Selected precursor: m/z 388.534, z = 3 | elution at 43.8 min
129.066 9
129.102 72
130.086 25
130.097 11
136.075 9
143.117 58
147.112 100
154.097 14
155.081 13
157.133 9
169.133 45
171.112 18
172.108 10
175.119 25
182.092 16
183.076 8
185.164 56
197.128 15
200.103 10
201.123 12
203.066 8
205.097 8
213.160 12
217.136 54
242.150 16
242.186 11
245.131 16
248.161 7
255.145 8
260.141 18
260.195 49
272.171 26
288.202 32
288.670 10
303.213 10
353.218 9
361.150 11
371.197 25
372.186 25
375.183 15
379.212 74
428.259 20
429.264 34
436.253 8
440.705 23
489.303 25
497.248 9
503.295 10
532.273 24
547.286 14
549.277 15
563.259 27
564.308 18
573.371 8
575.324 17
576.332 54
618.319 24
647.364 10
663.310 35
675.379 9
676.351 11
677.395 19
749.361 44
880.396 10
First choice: AVLMMDAEKR - high, 99%
Mods: none
Elemental formula: C48H86N14O15S2
Monoisotopic mass: 1162.5839 Da
Bonds covered: 7 of 9
Observed mass: 1162.580 Da
Peaks accounted for: a2 at 143.117, b2 at 171.112, y1 at 175.119, y2 at 303.213, y6(2+) at 375.183, y7(2+) at 440.705, y8(2+) at 497.248, y4 at 503.295, y5 at 618.319, y6 at 749.361, y7 at 880.396

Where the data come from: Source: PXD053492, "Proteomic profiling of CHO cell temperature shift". Sample source (organism): Cricetulus griseus. Recorded for this sample: strain: CHO-K1 (monoclonal antibody producing); material: cells; medium: SFM-II; treatment: 37 °C (no shift). Digestion was done with trypsin. Acquisition details: instrument Orbitrap Eclipse, fragmentation HCD.